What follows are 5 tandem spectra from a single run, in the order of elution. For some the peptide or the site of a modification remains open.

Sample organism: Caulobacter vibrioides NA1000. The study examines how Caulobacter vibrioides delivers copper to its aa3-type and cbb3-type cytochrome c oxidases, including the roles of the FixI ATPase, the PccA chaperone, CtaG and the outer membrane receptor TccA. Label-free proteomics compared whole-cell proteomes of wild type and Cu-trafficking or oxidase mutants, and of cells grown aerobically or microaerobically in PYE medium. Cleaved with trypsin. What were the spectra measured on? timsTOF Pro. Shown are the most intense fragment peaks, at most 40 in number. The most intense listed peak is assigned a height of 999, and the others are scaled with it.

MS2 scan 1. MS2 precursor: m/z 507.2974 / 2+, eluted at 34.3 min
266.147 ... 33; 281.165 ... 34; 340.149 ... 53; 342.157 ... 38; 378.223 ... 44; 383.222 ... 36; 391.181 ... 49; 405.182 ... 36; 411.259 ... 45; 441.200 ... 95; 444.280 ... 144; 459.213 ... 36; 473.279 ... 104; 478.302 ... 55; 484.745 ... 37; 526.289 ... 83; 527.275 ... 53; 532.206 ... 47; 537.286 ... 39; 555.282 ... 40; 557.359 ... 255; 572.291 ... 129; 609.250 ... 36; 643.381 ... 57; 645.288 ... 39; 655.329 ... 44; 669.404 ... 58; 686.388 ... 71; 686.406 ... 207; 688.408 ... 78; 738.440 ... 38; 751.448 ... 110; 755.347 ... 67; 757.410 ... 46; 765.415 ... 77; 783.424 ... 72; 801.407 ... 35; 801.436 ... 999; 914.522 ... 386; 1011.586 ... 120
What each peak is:
- y4, 444.28
- y5 +L, 557.36
- y6 +E, 686.41
- y7 +D, 801.44
- y8 +L, 914.52
- y7-18, 783.42
- internal LT(-h2o)LT, 411.26
- internal DELT(-h2o), 441.20
Candidate: VLDELT(-h2o)LTK (possible); else VLDELTLT(-h2o)K (possible)
Too few site-determining ions to place the modification firmly.

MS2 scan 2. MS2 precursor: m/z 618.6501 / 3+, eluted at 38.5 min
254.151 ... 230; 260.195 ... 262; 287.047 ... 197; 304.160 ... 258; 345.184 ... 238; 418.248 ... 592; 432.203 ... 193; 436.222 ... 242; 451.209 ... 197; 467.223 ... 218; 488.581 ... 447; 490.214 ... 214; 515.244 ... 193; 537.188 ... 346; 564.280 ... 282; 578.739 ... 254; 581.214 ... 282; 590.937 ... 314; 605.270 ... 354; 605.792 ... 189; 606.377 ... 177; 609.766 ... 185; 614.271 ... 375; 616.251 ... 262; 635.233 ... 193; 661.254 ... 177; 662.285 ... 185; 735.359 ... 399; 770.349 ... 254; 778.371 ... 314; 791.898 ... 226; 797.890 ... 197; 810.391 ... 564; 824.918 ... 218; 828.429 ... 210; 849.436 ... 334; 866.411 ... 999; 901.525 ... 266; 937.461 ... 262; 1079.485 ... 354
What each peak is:
- y3 +DKR, 418.25
- y6 +FWN(deam), 866.41
- y7 +A, 937.46
- y10^2 +ATT, 605.79
- y13^2 +TSA, 735.36
- y14^2 +I, 791.90
- b3-18, 254.15
Candidate: GITITSAATTAFWN(deam)DKR (probable)
Cleavages seen: 6 of 16
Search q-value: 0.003
Order not shown by the fragments: G1-T3, T5-A7, A8-T10, F12-N14, D15-R17

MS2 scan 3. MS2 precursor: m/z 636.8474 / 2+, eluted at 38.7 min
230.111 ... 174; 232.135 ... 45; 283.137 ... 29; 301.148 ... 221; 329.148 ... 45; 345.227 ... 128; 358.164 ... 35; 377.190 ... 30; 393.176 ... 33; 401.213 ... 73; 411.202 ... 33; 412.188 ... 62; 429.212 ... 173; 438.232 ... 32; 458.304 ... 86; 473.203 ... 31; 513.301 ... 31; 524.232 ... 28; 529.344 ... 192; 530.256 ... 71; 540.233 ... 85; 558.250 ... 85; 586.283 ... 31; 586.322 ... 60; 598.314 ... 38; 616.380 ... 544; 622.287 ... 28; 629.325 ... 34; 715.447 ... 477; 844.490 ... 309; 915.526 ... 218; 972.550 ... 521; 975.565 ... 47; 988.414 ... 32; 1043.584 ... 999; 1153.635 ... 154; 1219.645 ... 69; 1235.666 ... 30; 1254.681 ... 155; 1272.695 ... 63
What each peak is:
- y3 +LGR, 345.23
- y4 +L, 458.30
- y5 +A, 529.34
- y6 +S, 616.38
- y7 +V, 715.45
- y8 +E, 844.49
- y9 +A, 915.53
- y10 +G, 972.55
- y11 +A, 1043.58
- y12^2 +Q, 586.32
- b2 +TQ, 230.11
- b3 +A, 301.15
- b5 +GA, 429.21
- b6 +E, 558.25
- y12-18, 1153.64
- b3-18, 283.14
- b5-18, 411.20
- b5-17, 412.19
- b6-18, 540.23
- a5, 401.21
- a6, 530.26
- p, 1272.70
- internal AGAE, 329.15
Candidate: TQAGAEVSALLGR (confident)
Cleavages seen: 10 of 12
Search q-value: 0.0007
Termini: one end was not made by the enzyme
Order not shown by the fragments: L11-R13

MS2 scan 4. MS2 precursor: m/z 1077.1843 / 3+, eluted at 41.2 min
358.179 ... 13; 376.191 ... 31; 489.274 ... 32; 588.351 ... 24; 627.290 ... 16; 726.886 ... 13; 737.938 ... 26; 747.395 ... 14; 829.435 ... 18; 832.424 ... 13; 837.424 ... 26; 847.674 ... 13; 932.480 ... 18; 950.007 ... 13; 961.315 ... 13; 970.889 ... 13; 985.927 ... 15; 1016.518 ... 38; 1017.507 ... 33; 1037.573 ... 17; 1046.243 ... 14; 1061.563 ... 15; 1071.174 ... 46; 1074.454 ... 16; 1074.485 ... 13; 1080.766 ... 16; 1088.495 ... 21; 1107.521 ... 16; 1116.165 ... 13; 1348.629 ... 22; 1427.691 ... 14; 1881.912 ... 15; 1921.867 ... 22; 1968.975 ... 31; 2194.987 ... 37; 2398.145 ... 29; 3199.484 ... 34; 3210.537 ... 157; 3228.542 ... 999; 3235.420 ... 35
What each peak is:
- y3 +SNR, 376.19
- y4 +I, 489.27
- y5 +V, 588.35
- y9, 1016.52
- y12 +SNM, 1348.63
- y20, 2194.99
- b5, 627.29
- b7 +PL, 837.42
- b17, 1881.91
- b18 +S, 1968.98
- b20^2 +NM, 1107.52
- b26^2, 1427.69
- y3-18, 358.18
- p-18^3, 1071.17
Candidate: LNDHFPLVVWQ(deam)TGSGTQSNMNANEVISNR (possible); else LNDHFPLVVWQTGSGTQ(deam)SNMNANEVISNR (possible)
Too few site-determining ions to place the modification firmly.

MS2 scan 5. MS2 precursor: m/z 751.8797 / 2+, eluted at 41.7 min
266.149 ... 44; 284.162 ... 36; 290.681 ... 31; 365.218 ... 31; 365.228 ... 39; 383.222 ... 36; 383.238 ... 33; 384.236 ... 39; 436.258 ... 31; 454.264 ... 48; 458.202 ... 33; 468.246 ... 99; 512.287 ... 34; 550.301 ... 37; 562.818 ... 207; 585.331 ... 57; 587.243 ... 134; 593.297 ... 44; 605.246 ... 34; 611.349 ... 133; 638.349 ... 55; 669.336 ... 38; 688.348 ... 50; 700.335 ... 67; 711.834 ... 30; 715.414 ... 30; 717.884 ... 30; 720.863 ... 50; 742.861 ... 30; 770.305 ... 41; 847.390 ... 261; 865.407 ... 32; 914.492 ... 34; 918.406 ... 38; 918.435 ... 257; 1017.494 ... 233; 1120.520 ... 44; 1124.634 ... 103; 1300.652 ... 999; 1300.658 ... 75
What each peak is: no assignments
Candidate: no peptide assigned